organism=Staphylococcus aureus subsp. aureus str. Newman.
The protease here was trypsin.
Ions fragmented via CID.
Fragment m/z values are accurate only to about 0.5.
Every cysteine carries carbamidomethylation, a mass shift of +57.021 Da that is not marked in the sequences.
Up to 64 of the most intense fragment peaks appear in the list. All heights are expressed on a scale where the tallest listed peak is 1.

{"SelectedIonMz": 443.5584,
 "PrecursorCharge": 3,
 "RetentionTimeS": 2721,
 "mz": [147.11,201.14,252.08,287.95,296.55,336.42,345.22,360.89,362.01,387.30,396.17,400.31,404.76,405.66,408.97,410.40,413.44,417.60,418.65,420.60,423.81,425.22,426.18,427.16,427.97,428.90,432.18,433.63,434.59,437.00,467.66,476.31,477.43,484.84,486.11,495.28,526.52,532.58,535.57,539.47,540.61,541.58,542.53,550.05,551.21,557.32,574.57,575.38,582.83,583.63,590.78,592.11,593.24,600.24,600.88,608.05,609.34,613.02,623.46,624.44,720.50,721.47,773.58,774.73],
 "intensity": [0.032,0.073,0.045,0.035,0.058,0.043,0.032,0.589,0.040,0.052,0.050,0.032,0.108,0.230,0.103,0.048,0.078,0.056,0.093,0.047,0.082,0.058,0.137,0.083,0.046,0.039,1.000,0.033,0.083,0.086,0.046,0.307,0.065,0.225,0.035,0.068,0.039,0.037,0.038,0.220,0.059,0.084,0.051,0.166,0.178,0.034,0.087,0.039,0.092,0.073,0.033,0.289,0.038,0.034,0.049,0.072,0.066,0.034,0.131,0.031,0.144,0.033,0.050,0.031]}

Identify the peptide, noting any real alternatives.
NHKDNPFDLTK
Estimated confidence: 0.99

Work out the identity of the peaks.
147.11 y1 | 476.31 y4 | 623.46 y5 | 720.50 y6 | 360.89 y6^2 | 539.47 y9^2 | 608.05 y10^2 | 405.66 y10^3 | 252.08 b2 | 495.28 b4 | 609.34 b5 | 484.84 b8^2 | 541.58 b9^2 | 592.11 b10^2 | 408.97 y7-18^2 | 582.83 b10-18^2 | 477.43 y4 13C | 624.44 y5 13C | 721.47 y6 13C

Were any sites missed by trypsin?
1 (after K3).